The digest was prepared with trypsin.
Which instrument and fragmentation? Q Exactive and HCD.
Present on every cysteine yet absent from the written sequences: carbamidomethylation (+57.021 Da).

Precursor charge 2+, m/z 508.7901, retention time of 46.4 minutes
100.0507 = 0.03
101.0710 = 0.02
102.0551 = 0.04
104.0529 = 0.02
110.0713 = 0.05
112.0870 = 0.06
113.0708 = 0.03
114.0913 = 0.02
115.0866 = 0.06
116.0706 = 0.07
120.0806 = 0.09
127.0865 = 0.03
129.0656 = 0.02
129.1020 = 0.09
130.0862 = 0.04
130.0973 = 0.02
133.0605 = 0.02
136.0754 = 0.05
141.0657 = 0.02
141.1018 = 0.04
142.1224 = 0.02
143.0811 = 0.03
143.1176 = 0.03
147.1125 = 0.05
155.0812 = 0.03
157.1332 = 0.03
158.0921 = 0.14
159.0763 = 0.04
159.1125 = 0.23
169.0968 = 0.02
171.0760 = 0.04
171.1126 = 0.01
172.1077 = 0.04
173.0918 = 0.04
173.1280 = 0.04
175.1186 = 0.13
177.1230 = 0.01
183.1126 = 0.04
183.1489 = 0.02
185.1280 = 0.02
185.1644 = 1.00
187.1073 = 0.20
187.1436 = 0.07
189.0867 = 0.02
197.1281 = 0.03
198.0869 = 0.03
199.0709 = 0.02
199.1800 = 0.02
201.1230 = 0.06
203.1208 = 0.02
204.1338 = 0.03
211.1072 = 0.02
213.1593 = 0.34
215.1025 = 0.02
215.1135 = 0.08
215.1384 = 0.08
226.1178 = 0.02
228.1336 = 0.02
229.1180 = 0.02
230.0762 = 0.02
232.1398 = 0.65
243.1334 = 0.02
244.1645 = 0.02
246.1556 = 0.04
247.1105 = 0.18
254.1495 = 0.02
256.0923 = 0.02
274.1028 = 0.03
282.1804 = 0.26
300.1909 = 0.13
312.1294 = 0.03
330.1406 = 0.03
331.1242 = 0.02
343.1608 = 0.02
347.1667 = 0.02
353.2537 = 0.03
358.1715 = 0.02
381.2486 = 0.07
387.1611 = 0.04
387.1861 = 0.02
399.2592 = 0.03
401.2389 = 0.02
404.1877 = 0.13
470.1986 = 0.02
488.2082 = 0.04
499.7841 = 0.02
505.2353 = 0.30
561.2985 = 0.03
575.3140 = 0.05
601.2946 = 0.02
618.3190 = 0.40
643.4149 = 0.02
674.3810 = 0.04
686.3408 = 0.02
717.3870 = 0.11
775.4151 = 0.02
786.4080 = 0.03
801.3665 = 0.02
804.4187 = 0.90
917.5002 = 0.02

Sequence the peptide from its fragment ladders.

Precursor m/z = 508.7901, charge = 2+, neutral mass = 1015.566 Da.

From the C-terminus, the y series, with water plus one proton (19.018) as its origin:
y1 175.1186: +156.1008 = R
y2 232.1398: +57.0212 = G
y3 347.1667: +115.0269 = D
y4 404.1877: +57.0210 = G
y5 505.2353: +101.0476 = T
y6 618.3190: +113.0837 = L/I
y7 717.3870: +99.0680 = V
y8 804.4187: +87.0317 = S
y9 917.5002: +113.0815 = L/I
MH+ exceeds the last y ion by 99.07, corresponding to V

b ladder, read from the N-terminal end, beginning with a proton (1.007):
b2 213.1593: +212.1520 = a gap that may be L/I + V (this step gives no order)
b3 300.1909: +87.0316 = S
b4 399.2592: +99.0683 = V

Calculated mass 1015.566 Da; matched peptide VISVITGDGR. The ladders do not distinguish L from I.

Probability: 0.99
Peak labels: immonium R-NH3 (112.0870), int TG-H2O (141.0657), y1-NH3 (158.0921), int TG (159.0763), int SV-CO (159.1125), int SV-H2O (169.0968), int IS-CO (173.1280), y1 (175.1186), int IS-H2O (183.1126), a2 (185.1644), int SV (187.1073), int IT-CO (187.1436), int IT-H2O (197.1281), int IS (201.1230), b2 (213.1593), y2-NH3 (215.1135), int IT (215.1384), int GDG (230.0762), y2 (232.1398), int TGD-H2O (256.0923), int TGD (274.1028), b3-H2O (282.1804), b3 (300.1909), y3-NH3 (330.1406), int TGDG (331.1242), y3 (347.1667), b4-H2O (381.2486), y4-NH3 (387.1611), int ITGD (387.1861), b4 (399.2592), int SVIT (401.2389), y4 (404.1877), y5-NH3 (488.2082), p-H2O 2+ (499.7841), y5 (505.2353), y6-NH3 (601.2946), y6 (618.3190), y7 (717.3870), y8-H2O (786.4080), y8 (804.4187), y9 (917.5002)